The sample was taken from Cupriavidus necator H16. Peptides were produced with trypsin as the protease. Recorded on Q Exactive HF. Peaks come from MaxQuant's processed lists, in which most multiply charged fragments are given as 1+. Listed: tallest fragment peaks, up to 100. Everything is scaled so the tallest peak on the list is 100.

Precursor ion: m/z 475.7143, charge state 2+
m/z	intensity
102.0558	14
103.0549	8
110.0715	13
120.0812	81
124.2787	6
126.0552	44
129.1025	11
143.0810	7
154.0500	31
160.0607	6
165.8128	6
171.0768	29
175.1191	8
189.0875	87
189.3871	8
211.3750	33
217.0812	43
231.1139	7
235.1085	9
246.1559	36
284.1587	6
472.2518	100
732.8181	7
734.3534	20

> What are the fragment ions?
y1 +R (175.1191), y2 +A (246.1559), y4 +PE (472.2518), y6 +FD (734.3534), b2 +SE (217.0812), a2 (189.0875), immonium E (102.0558), immonium F (120.0812)

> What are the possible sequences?
  SEFDPEAR [probable, 95%]

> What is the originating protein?
DNA topoisomerase (topB, Q0K5G1), residues 245 to 252.

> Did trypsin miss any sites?
Zero.

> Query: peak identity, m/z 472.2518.
The m/z 472.2518 peak is y4, meaning the last 4 residues (PEAR), charge 1+.